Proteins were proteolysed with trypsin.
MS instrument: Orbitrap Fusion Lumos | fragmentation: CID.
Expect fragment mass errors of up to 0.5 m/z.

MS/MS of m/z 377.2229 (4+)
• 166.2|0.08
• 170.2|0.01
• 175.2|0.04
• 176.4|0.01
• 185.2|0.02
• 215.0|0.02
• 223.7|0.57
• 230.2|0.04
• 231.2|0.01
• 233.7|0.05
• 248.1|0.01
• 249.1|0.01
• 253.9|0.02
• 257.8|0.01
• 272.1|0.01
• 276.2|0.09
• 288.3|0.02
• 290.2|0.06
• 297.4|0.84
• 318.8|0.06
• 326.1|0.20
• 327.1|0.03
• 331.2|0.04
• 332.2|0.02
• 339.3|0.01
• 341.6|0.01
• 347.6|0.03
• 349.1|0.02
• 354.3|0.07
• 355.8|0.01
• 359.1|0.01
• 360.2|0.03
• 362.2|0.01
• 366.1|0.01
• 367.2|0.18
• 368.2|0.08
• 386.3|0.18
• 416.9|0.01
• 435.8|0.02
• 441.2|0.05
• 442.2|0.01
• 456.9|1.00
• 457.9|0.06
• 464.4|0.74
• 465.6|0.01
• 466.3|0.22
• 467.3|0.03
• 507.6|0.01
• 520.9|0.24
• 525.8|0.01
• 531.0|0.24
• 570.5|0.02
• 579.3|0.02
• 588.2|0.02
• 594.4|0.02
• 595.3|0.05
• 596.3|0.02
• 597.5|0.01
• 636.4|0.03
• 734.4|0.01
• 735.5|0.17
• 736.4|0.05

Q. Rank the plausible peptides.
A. [+229.1629]-HVLGVPLDDRR
Assignment confidence: firm, 99%

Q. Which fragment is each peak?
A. 464.4 -> y8^2+, 223.7 -> y3^2+, 520.9 -> y9^2+, 531.0 -> b8^2+, 466.3 -> b2, 386.3 -> y6^2+, 367.2 -> b1, 735.5 -> b5, 166.2 -> y2^2+, 290.2 -> b3^2+, 318.8 -> b4^2+, 233.7 -> b2^2+, 736.4 -> b5 M+1, 331.2 -> y2, 175.2 -> y1, 467.3 -> b2 M+1, 636.4 -> b4, 579.3 -> b3, 570.5 -> y10^2+, 435.8 -> y7^2+

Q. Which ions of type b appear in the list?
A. b1, b2, b3, b4, b5 and b8.

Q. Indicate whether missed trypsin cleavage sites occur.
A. 1, after R10.

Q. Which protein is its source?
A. Solute carrier family 2, facilitated glucose transporter member 2 (Slc2a2, P12336), residues 44 to 54 (shared; other genes: 1).

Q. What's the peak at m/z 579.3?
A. You are looking at b3 at m/z 579.3, which corresponds to the first 3 residues (HVL), charge 1+.